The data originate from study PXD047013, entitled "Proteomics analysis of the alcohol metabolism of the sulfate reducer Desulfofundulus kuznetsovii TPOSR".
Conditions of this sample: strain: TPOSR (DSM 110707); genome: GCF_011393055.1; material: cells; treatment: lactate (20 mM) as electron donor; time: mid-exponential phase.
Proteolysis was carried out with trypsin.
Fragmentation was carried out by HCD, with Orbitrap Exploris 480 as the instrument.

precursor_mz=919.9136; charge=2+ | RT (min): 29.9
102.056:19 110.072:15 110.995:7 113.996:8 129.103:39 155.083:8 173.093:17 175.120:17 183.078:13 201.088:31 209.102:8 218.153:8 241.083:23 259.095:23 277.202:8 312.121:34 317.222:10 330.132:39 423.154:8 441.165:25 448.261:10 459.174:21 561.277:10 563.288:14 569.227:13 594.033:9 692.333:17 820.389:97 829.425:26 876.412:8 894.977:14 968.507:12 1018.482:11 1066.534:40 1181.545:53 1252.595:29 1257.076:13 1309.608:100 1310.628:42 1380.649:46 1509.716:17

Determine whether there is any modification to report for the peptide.
No, there is none to report.

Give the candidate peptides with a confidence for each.
EAEEAGADFVGAEDMVAK
P(correct): 0.99
Could also be: -

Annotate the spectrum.
1309.608  y13
820.389  y8
1181.545  y11
1380.649  y14
1066.534  y10
129.103  y1-H2O
330.132  b3
312.121  b3-H2O
201.088  b2
1252.595  y12
441.165  b4-H2O
241.083  internal-EE-H2O
259.095  internal-EE
459.174  b4
102.056  a1
173.093  a2
1509.716  y15
692.333  y6
563.288  y5
183.078  b2-H2O
569.227  b6-H2O
317.222  y3
448.261  y4
218.153  y2